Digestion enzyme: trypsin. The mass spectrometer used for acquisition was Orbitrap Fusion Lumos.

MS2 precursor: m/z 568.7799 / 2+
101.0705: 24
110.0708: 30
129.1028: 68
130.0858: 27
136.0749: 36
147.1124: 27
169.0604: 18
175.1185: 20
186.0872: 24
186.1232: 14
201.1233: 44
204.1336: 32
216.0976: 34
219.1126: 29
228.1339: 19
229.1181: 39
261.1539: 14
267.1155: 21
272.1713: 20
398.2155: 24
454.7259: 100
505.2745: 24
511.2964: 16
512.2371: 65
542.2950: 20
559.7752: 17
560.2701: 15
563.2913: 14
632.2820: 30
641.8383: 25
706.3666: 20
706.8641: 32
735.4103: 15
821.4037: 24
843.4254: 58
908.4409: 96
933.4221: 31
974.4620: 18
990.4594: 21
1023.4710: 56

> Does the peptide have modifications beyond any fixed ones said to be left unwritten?
Yes, the following: carbamidomethylation on C4.

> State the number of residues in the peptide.
Number of residues: 10.

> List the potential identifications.
- LDSC(+57.02)RPGFGK (0.99)

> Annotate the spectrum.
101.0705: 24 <n/a>
110.0708: 30 <n/a>
129.1028: 68 <y1-H2O>
130.0858: 27 <y1-NH3>
136.0749: 36 <n/a>
147.1124: 27 <y1>
169.0604: 18 <n/a>
175.1185: 20 <n/a>
186.0872: 24 <n/a>
186.1232: 14 <y2-H2O>
201.1233: 44 <a2>
204.1336: 32 <y2>
216.0976: 34 <n/a>
219.1126: 29 <n/a>
228.1339: 19 <n/a>
229.1181: 39 <b2>
261.1539: 14 <n/a>
267.1155: 21 <n/a>
272.1713: 20 <n/a>
398.2155: 24 <n/a>
454.7259: 100 <y8^2+>
505.2745: 24 <y5>
511.2964: 16 <n/a>
512.2371: 65 <y9^2+>
542.2950: 20 <n/a>
559.7752: 17 <precursor-H2O^2+>
560.2701: 15 <precursor-NH3^2+>
563.2913: 14 <n/a>
632.2820: 30 <b5>
641.8383: 25 <n/a>
706.3666: 20 <n/a>
706.8641: 32 <n/a>
735.4103: 15 <n/a>
821.4037: 24 <y7>
843.4254: 58 <n/a>
908.4409: 96 <y8>
933.4221: 31 <b8>
974.4620: 18 <n/a>
990.4594: 21 <b9>
1023.4710: 56 <y9>

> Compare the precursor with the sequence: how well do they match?
The m/z should be 568.7795 in theory, so the error is +0.7 ppm.

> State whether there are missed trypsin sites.
There are none.